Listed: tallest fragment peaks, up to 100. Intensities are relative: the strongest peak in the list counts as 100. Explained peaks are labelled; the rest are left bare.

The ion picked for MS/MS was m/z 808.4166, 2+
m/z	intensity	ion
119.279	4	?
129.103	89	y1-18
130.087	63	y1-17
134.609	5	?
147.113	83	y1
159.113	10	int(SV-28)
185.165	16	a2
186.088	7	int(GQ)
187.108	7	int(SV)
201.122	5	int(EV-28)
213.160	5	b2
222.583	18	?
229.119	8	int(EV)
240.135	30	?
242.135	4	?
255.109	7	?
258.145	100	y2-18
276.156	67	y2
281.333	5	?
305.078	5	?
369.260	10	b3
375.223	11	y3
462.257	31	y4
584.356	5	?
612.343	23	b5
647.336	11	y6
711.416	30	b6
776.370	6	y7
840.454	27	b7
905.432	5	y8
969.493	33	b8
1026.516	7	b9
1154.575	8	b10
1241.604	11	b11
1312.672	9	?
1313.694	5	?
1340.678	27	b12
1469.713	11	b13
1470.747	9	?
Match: VLRNEVEEGQSVEK
Assignment confidence: almost certain, 99%
Modifications: none | Formula: C67H114N20O26 | Theoretical neutral mass: 1614.8213 Da | Precursor mass error: -1.6 ppm | Matched intensity: 87% | Backbone bonds with an ion: 11 of 13 | Protein match: Uncharacterized protein (SMACR_01282, A0A8S8ZXI4) | Species: Sordaria macrospora | Observed mass: 1614.819 Da

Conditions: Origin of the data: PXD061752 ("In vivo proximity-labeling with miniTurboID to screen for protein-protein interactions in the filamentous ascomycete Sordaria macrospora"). The sample derives from Sordaria macrospora. Sample details: material: mycelium, biotin affinity-enriched proteins; medium: Biomalt maize medium. The protein sample was treated with trypsin for digestion. MS/MS acquired on Q Exactive HF. The software merged each recognised isotope cluster into one peak at charge 1.